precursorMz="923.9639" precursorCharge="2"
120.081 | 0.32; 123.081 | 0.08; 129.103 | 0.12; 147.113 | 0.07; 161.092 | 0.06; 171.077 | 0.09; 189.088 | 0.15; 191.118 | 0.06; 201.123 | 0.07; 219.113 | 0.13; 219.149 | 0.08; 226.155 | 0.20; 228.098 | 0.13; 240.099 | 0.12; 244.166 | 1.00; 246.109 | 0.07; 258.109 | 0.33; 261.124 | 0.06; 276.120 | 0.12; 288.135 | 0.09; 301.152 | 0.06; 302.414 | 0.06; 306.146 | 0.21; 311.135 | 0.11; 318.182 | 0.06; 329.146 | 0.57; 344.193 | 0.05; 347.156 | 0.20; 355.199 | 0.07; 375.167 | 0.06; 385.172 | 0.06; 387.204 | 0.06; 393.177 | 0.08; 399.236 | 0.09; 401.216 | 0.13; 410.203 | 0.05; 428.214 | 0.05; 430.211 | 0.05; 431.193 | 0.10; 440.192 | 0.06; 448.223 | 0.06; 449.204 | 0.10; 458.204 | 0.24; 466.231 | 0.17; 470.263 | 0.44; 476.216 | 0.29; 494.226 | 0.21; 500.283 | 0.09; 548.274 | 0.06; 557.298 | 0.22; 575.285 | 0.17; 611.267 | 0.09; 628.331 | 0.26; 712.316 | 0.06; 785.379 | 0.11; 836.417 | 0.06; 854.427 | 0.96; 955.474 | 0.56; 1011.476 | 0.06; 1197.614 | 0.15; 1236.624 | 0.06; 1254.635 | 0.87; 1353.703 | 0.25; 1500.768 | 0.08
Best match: TSSAFVGK(gg)TPEASPEPK
Match probability: 0.99
Modifications: a diglycine remnant of ubiquitin on K8 | Cleavages seen: 13 of 16 | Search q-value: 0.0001 | Taxon: Homo sapiens | Order taken from the database: T1-S2, P10-E11, P14-E15
Peak assignments:
| m/z | ion |
|---|---|
| 147.113 | y1 |
| 244.166 | y2 |
| 470.263 | y4 |
| 557.298 | y5 |
| 628.331 | y6 |
| 854.427 | y8 |
| 955.474 | y9 |
| 1197.614 | y10 |
| 1254.635 | y11 |
| 1353.703 | y12 |
| 1500.768 | y13 |
| 189.088 | b2 |
| 276.120 | b3 |
| 347.156 | b4 |
| 494.226 | b5 |
| 129.103 | y1-H2O |
| 226.155 | y2-H2O |
| 355.199 | y3-H2O |
| 836.417 | y8-H2O |
| 1236.624 | y11-H2O |
| 171.077 | b2-H2O |
| 258.109 | b3-H2O |
| 329.146 | b4-H2O |
| 476.216 | b5-H2O |
| 575.285 | b6-H2O |
| 161.092 | a2 |
| 466.231 | a5 |
| 191.118 | int AF-CO |
| 219.113 | int AF |
| 228.098 | int SSA-H2O |
| 246.109 | int SSA |
| 288.135 | int SAF-H2O |
| 306.146 | int SAF |
| 318.182 | int AFV |
| 344.193 | int K(gg)T |
| 385.172 | int PEAS |
| 393.177 | int SSAF |
| 399.236 | int VGK(gg) |
| 401.216 | int GK(gg)T |
| 500.283 | int VGK(gg)T |
| 611.267 | int PEASPE |
| 120.081 | F immonium |

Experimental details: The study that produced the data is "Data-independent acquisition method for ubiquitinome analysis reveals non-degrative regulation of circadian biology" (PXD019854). Species of origin: Homo sapiens. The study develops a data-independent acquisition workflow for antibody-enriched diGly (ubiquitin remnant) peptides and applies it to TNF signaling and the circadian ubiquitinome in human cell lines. Sample conditions: strain: U2OS; material: cells; treatment: MG132 (proteasome inhibitor); dose: 10 µM; time: 4 h; medium: DMEM with 10% fetal bovine serum; extract: diGly (K-ε-GG) antibody enrichment; fraction: pool P1. Digestion enzyme: trypsin. Recorded with HCD fragmentation (instrument: Q Exactive).